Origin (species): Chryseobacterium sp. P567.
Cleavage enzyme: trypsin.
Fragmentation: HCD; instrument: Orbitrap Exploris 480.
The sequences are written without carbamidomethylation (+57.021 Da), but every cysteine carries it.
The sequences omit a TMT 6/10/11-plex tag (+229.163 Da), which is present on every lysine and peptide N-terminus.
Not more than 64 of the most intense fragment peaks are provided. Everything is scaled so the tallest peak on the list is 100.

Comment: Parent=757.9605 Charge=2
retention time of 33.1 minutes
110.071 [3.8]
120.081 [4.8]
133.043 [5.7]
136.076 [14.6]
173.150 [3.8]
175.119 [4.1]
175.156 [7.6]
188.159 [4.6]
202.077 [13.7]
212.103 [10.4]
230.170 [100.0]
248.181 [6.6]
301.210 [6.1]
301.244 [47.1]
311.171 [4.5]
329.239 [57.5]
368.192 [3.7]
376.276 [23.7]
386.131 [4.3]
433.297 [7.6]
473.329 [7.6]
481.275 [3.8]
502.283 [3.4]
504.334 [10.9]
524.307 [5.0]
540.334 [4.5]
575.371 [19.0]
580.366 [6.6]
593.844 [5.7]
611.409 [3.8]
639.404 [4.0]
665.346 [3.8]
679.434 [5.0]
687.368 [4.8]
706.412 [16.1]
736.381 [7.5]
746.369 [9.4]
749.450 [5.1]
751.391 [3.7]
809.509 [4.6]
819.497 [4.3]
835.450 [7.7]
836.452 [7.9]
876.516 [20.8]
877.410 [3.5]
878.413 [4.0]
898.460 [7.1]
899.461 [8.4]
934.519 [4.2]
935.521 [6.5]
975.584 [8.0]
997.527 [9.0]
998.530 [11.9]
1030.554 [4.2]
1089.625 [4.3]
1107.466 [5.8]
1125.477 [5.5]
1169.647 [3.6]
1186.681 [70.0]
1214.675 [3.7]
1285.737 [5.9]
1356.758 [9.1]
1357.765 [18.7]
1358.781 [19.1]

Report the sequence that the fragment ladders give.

Given a precursor m/z of 757.9605 and a charge of 2+, the neutral mass equals 1513.906 Da.

Here is the y series, read from the C-terminus and starting from water plus a proton (19.018):
y1 376.276: +357.258 = K(+229.16)
y2 504.334: +128.058 = Q
y3 575.371: +71.037 = A
y4 706.412: +131.041 = M
y5 819.497: +113.085 = L/I
y6 876.516: +57.019 = G
y7 975.584: +99.068 = V
y8 1089.625: +114.041 = N
y9 1186.681: +97.056 = P
Subtract the last y ion from the whole peptide (MH+): 328.23 = V with the terminal +229.16

b series | from N-terminus | start H+ (1.007):
b1 329.239: +328.232 = V with the terminal +229.16
b3 540.334: +211.095 = a gap that could be N + P
b4 639.404: +99.070 = V
b6 809.509: +170.105 = a gap that could be A + V, or G + L/I

matched_peptide = VPNVGLMAQK; calculated_mass = 1513.906 Da. Caveat: nothing in these steps tells L from I.

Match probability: 99%
Marked peaks:
m/z 376.28: y1
m/z 504.33: y2
m/z 575.37: y3
m/z 706.41: y4
m/z 819.50: y5
m/z 876.52: y6
m/z 975.58: y7
m/z 1089.63: y8
m/z 1186.68: y9
m/z 593.84: y9++
m/z 329.24: b1
m/z 540.33: b3
m/z 639.40: b4
m/z 809.51: b6
m/z 1169.65: y9-NH3
m/z 301.24: a1
m/z 611.41: a4
m/z 749.45: precursor-NH3++
m/z 212.10: PN internal
m/z 311.17: PNV internal
m/z 368.19: PNVG internal
m/z 481.28: PNVGL internal
m/z 230.17: cleaved tag